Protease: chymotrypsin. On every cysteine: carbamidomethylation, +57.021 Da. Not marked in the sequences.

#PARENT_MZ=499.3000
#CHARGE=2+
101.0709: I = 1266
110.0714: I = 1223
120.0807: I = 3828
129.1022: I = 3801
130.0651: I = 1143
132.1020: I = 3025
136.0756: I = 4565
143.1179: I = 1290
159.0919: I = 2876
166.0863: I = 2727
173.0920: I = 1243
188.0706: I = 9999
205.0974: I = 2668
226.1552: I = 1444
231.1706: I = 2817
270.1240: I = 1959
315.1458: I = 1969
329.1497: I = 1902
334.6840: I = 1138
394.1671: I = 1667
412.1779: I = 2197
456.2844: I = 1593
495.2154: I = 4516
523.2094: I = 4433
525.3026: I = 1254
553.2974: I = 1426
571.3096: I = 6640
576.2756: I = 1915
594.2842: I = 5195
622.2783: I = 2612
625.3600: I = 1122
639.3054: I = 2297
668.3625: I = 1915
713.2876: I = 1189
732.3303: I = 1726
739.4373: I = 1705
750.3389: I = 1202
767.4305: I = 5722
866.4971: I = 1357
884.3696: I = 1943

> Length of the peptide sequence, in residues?
Residue count: 9.

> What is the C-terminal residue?
L/I, leucine or isoleucine.

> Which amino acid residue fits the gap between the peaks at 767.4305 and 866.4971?
The observed gap, 99.0666, agrees with the residue mass of valine (V), 99.0684.

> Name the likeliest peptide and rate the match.
* KIDVDPVVL: 99%

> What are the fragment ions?
132.1020,y1
231.1706,y2
334.6840,b6^2
456.2844,b4
553.2974,b5-H2O
571.3096,b5
668.3625,b6
739.4373,a7
767.4305,b7
866.4971,b8

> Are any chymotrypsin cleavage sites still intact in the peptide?
Count: 0.

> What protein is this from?
WAPL domain-containing protein (CELE_T09A12.1, O61221), residues 154 to 162.

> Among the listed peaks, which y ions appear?
y1 and y2.